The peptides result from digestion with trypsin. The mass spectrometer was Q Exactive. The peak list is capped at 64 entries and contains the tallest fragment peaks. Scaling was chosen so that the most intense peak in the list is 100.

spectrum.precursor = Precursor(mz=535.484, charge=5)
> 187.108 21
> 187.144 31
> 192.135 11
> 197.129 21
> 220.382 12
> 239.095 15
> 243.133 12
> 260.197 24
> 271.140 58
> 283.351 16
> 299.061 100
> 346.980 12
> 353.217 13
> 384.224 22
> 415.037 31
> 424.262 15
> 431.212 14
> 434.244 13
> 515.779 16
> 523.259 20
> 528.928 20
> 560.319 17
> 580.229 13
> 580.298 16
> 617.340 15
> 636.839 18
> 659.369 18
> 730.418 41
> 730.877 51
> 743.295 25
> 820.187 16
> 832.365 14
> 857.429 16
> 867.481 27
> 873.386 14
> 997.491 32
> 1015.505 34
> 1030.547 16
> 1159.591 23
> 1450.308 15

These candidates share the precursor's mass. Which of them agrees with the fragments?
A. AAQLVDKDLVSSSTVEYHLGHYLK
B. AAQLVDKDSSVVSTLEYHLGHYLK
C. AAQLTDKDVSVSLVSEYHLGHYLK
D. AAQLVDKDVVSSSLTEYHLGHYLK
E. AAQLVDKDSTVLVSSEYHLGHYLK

Answer: B
The matched b and y ions number 12 for A, 15 for B, 12 for C, 13 for D and 12 for E.

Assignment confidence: very strong, 99%
Peak assignments:
260.197	y2+
560.319	y4+
617.340	y5+
730.418	y6+
867.481	y7+
434.244	y7++
1030.547	y8+
515.779	y8++
1159.591	y9+
580.298	y9++
636.839	y10++
730.877	y12++
271.140	b3+
384.224	b4+
1015.505	b10+
997.491	b10-H2O+
187.108	internal-SV
243.133	internal-LE
431.212	internal-STLE